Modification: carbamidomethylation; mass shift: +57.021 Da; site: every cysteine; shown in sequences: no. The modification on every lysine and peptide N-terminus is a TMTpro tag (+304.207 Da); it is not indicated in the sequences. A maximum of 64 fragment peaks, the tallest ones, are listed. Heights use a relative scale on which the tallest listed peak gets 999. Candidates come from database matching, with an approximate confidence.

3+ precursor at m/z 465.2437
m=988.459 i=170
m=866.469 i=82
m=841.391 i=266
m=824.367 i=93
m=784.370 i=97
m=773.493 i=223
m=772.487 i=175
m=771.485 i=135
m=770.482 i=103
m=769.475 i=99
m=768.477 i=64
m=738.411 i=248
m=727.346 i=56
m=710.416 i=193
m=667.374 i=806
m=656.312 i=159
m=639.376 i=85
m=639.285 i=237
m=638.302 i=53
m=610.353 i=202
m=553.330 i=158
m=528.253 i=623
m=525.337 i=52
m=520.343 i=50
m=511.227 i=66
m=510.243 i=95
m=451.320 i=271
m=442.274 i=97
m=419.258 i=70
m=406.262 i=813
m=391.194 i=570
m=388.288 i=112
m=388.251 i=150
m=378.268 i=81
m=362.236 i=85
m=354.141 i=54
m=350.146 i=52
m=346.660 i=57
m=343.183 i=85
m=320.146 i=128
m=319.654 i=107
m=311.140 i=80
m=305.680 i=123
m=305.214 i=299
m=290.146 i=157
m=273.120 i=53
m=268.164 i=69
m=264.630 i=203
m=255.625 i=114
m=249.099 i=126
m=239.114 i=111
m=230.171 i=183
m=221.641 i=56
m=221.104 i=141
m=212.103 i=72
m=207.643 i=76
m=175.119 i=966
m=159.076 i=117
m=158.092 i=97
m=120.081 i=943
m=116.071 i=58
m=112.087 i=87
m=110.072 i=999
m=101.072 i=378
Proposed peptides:
  TFGGAQHTDR (prob. 0.99)
Formula: C53[13C]7H93N17[15N]2O19 | Precursor neutral mass: 1392.709 Da | Stretches of unproven order: none
Peak identities: 101.07 = Imm-Q, 110.07 = Imm-H, 112.09 = Imm-R-NH3, 120.08 = Imm-F, 158.09 = y1-NH3, 175.12 = y1, 221.10 = internal HT-H2O, 239.11 = internal HT, 255.63 = y4-H2O++, 264.63 = y4++, 273.12 = y2-NH3, 290.15 = y2, 305.21 = whole tag, 319.65 = y5-H2O++, 320.15 = y5-NH3++, 354.14 = internal HTD, 378.27 = a1, 391.19 = y3, 406.26 = b1, 510.24 = y4-H2O, 511.23 = y4-NH3, 525.34 = a2, 528.25 = y4, 553.33 = b2, 610.35 = b3, 638.30 = y5-H2O, 639.29 = y5-NH3, 639.38 = a4, 656.31 = y5, 667.37 = b4, 710.42 = a5, 727.35 = y6, 738.41 = b5, 784.37 = y7, 824.37 = y8-NH3, 841.39 = y8, 866.47 = b6, 988.46 = y9

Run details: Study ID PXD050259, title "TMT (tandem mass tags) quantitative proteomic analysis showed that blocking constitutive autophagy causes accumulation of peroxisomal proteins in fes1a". Species: Arabidopsis thaliana. Recorded for this sample: material: seedlings; medium: MS solid medium. Proteolysis: trypsin. Measured on Q Exactive HF (HCD).